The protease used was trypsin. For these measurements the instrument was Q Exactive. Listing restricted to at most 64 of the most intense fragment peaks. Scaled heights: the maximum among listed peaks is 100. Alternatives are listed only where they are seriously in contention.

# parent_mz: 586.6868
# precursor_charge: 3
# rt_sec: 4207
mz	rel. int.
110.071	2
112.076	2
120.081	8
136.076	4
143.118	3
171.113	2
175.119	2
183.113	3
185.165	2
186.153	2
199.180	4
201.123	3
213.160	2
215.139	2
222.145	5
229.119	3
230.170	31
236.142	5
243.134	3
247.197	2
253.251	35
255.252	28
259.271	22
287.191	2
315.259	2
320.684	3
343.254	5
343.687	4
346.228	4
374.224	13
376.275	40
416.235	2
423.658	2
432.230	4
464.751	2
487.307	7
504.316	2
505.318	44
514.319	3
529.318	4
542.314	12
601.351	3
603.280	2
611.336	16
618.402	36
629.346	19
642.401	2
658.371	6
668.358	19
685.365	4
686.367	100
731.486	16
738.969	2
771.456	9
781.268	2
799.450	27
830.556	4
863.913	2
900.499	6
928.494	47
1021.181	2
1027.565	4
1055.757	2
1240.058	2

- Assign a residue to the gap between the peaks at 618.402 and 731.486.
  Gap: 113.084 | Match: leucine or isoleucine (L/I) | Residue mass: 113.084

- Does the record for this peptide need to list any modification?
  Yes, it carries a TMT 6/10/11-plex tag on the N-terminus and a TMT 6/10/11-plex tag on K13.

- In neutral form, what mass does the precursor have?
  Multiplying (m/z − 1.00728) by 3 gives a neutral mass of 1757.039 Da.

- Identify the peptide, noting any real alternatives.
  (+229.16)-GSPASGIEVLLEK(+229.16)
Reliability: secure, 99%

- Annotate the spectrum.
  int GI-CO at 143.118 | int GI at 171.113 | int VL-CO at 185.165 | int EV-CO at 201.123 | int VL at 213.160 | int IE-CO at 215.139 | int EV at 229.119 | tag ion at 230.170 | int IE at 243.134 | b1 at 287.191 | a2 at 346.228 | b2 at 374.224 | y1 at 376.275 | y2-H2O at 487.307 | y2 at 505.318 | a4 at 514.319 | b4 at 542.314 | a5 at 601.351 | b5-H2O at 611.336 | y3 at 618.402 | b5 at 629.346 | a6 at 658.371 | b6-H2O at 668.358 | b6 at 686.367 | y4 at 731.486 | a7 at 771.456 | b7 at 799.450 | y5 at 830.556 | a8 at 900.499 | b8 at 928.494 | b9 at 1027.565

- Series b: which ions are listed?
  b1, b2, b4, b5, b6, b7, b8 and b9.

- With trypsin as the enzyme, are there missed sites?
  None.